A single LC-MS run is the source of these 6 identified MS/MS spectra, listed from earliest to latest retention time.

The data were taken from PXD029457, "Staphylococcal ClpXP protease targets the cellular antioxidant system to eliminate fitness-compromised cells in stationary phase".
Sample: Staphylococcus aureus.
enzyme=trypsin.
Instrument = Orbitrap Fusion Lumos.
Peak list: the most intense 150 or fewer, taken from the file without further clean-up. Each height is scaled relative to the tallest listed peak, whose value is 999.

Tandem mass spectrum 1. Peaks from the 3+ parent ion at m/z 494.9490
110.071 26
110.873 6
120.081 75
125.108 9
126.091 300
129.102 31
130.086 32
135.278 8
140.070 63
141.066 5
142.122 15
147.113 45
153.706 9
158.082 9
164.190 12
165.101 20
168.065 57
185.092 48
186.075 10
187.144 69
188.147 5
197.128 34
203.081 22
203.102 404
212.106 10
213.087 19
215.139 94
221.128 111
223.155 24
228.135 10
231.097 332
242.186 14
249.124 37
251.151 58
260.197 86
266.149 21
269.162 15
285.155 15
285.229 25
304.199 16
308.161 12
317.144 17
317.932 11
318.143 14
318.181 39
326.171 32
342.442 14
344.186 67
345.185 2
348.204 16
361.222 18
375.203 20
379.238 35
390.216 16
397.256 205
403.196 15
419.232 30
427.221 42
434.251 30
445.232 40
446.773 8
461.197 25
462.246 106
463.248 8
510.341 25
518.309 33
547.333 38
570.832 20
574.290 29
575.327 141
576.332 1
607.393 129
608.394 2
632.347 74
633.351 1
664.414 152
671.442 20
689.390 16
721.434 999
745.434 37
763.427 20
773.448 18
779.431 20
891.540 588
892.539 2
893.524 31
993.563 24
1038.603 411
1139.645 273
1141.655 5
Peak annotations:
147.113 → y1
260.197 → y2
397.256 → y3
510.341 → y4
607.393 → y5
304.199 → y5++
664.414 → y6
721.434 → y7
361.222 → y7++
891.540 → y8
1038.603 → y9
231.097 → b2
445.232 → b4
129.102 → y1-H2O
130.086 → y1-NH3
242.186 → y2-H2O
213.087 → b2-H2O
326.171 → b3-H2O
427.221 → b4-H2O
574.290 → b5-H2O
203.102 → a2
187.144 → int IT-CO
197.128 → int IT-H2O
215.139 → int IT
221.128 → int TF-CO
223.155 → int IH-CO
228.135 → int K[Acetyl]G
249.124 → int TF
251.151 → int IH
285.155 → int K[Acetyl]GG
318.181 → int FK[Acetyl]
348.204 → int PIH
375.203 → int FK[Acetyl]G
110.071 → Imm-H
120.081 → Imm-F
126.091 → Imm-K(ac)-NH3
188.147 → int IT-CO 13C
608.394 → y5 13C
892.539 → y8 13C
Proposed sequence: TEITFK[Acetyl]GGPIHLK (prob. 99%)
Molecular formula: C69H111N17O19
Monoisotopic mass: 1481.8242 Da
Backbone bonds with an ion: 10 of 12

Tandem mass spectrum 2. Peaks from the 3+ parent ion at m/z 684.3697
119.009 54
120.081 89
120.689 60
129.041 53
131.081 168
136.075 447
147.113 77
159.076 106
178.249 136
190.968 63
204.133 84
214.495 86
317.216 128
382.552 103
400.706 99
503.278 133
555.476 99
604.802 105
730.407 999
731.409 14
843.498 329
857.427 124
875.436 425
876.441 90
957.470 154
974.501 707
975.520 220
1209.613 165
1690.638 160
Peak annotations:
147.113 → y1
204.133 → y2
317.216 → y3
503.278 → y5
730.407 → y8
843.498 → y9
875.436 → b8
974.501 → b9
604.802 → b11++
400.706 → b7-H2O++
857.427 → b8-H2O
957.470 → b9-NH3
136.075 → Imm-Y
731.409 → y8 13C
876.441 → b8 13C
Proposed sequence: QLHPNEVGVYALGGLGEIGK (prob. 90%)
Molecular formula: C92H147N25O28
Monoisotopic mass: 2050.0847 Da
Backbone bonds with an ion: 8 of 19
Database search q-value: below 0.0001

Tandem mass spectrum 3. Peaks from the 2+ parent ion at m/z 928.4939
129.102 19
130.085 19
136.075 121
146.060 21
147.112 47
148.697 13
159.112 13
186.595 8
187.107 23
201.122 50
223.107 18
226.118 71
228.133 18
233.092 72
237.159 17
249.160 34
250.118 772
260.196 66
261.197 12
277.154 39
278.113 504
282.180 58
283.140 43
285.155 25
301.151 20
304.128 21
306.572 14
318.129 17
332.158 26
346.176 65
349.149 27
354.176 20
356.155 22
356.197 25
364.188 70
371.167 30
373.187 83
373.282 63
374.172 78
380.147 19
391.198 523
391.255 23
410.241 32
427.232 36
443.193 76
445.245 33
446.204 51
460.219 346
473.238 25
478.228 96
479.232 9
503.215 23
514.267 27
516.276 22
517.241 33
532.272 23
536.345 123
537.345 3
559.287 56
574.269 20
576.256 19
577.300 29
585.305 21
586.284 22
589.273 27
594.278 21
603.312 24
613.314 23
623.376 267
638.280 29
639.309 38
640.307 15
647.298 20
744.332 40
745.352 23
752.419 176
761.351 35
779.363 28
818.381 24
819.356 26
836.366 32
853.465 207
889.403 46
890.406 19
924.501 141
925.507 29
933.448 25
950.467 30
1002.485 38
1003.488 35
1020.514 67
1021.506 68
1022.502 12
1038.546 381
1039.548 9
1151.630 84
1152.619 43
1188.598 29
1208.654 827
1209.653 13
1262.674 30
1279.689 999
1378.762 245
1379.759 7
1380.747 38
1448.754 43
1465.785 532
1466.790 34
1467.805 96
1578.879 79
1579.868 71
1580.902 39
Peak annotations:
147.112 → y1
260.196 → y2
373.282 → y3
536.345 → y4
623.376 → y5
752.419 → y6
853.465 → y7
924.501 → y8
1038.546 → y9
1151.630 → y10
1208.654 → y11
1279.689 → y12
1378.762 → y13
1465.785 → y14
1578.879 → y15
278.113 → b2
391.198 → b3
478.228 → b4
577.300 → b5
129.102 → y1-H2O
130.085 → y1-NH3
1262.674 → y12-NH3
1448.754 → y14-NH3
373.187 → b3-H2O
374.172 → b3-NH3
460.219 → b4-H2O
559.287 → b5-H2O
250.118 → a2
159.112 → int SV-CO
187.107 → int SV
201.122 → int LS
228.133 → int LN
249.160 → int YL-CO
277.154 → int YL
285.155 → int GLN
318.129 → int TES
346.176 → int YLS-H2O
364.188 → int YLS
380.147 → int ESY
136.075 → Imm-Y
261.197 → y2 13C
479.232 → b4 13C
537.345 → y4 13C
925.507 → y8 13C
1039.548 → y9 13C
1209.653 → y11 13C
1379.759 → y13 13C
1466.790 → y14 13C
Proposed sequence: NYLSVAGLNATESYLLK (prob. 99%)
Molecular formula: C84H134N20O27
Monoisotopic mass: 1854.9727 Da
Backbone bonds with an ion: 15 of 16
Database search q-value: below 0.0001

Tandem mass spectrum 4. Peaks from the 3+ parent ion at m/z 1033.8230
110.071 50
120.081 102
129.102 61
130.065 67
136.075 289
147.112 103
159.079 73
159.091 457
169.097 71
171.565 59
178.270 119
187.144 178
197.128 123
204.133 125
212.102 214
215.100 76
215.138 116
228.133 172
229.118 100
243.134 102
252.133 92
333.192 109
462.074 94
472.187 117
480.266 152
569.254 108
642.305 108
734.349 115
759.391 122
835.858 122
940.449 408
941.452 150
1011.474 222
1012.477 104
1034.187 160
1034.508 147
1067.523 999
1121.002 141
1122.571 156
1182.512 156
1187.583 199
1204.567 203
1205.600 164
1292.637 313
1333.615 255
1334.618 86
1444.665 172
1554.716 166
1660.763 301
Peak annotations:
147.112 → y1
333.192 → y2
480.266 → y3
1067.523 → y8
1204.567 → y9
1333.615 → y10
1660.763 → y13
129.102 → y1-H2O
1444.665 → y11-NH3
569.254 → int PNIED
110.071 → Imm-H
120.081 → Imm-F
159.091 → Imm-W
1334.618 → y10 13C
Proposed sequence: WTDNPNIEDLIQAQQEHPLFDDFWK (prob. 90%)
Molecular formula: C142H199N35O44
Monoisotopic mass: 3098.4410 Da
Backbone bonds with an ion: 7 of 24
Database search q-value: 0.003

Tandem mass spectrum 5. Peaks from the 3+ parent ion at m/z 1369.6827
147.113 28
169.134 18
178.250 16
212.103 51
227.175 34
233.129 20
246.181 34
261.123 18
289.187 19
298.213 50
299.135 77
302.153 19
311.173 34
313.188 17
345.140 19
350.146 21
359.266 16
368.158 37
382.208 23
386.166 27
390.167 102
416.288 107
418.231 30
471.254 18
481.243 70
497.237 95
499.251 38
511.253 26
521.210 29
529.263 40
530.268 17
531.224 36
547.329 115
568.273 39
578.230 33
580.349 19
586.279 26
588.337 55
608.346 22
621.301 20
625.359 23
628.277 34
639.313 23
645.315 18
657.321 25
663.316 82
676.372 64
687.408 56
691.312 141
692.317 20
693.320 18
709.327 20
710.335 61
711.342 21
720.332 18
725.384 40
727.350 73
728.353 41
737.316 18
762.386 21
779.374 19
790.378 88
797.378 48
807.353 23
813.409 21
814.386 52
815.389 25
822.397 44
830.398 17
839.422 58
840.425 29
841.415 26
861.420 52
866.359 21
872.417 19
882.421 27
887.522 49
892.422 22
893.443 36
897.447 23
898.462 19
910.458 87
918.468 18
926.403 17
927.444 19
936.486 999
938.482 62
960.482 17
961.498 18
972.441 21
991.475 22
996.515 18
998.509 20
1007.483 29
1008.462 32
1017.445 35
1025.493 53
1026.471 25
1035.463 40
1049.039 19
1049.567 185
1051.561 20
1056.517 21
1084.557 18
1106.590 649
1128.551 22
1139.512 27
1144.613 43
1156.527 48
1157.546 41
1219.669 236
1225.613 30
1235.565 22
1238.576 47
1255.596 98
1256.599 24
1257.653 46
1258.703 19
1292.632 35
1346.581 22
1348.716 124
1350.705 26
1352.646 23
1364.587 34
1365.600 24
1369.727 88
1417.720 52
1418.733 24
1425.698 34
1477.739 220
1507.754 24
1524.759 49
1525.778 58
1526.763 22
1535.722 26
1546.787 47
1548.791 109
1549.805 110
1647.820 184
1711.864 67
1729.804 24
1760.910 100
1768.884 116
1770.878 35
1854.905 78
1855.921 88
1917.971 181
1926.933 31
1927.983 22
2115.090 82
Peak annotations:
147.113 → y1
246.181 → y2
359.266 → y3
416.288 → y4
547.329 → y5
676.372 → y6
936.486 → y8
1049.567 → y9
1106.590 → y10
1219.669 → y11
1348.716 → y12
1477.739 → y13
1548.791 → y14
1711.864 → y15
1768.884 → y16
1926.933 → y18
313.188 → b3
529.263 → b5
725.384 → b7
839.422 → b8
910.458 → b9
1025.493 → b10
1156.527 → b11
1255.596 → b12
1425.698 → b14
1524.759 → b15
918.468 → y8-H2O
1417.720 → y28-H2O++
511.253 → b5-H2O
822.397 → b8-NH3
893.443 → b9-NH3
1007.483 → b10-H2O
1008.462 → b10-NH3
1139.512 → b11-NH3
1238.576 → b12-NH3
1507.754 → b15-NH3
212.103 → int PN
233.129 → int PY-CO
261.123 → int PY
299.135 → int PNS
302.153 → int MGL
311.173 → int PVN
345.140 → int QES
382.208 → int PVNA
386.166 → int PNSS
390.167 → int PYE
497.237 → int PVNAD
499.251 → int PNSSL
521.210 → int PYEM
578.230 → int PYEMG
586.279 → int PNSSLS
628.277 → int PVNADM
691.312 → int PYEMGL
530.268 → b5 13C
692.317 → int PYEMGL 13C
693.320 → int PYEMGL 13C2
840.425 → b8 13C
1256.599 → b12 13C
1549.805 → y14 13C
Proposed sequence: LAQESPVNADMVIGVPNSSLSAASGYAEEIGLPYEMGLVK (prob. 99%)
Molecular formula: C180H288N44O61S2
Monoisotopic mass: 4106.0228 Da
Backbone bonds with an ion: 26 of 39
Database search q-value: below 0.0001

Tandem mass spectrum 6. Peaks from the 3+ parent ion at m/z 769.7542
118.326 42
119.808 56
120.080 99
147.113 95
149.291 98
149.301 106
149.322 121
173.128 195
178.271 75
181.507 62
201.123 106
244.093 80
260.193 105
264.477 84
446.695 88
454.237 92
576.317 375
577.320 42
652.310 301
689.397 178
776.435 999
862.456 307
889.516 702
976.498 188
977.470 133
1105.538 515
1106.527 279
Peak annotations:
147.113 → y1
260.193 → y2
576.317 → y5
689.397 → y6
776.435 → y7
889.516 → y8
201.123 → b2
173.128 → a2
244.093 → int NE
652.310 → int PPFFY
120.080 → Imm-F
577.320 → y5 13C
Proposed sequence: SLPPFFYPLNELISIGQMIK (prob. 90%)
Molecular formula: C111H171N23O28S
Monoisotopic mass: 2306.2385 Da
Backbone bonds with an ion: 7 of 19
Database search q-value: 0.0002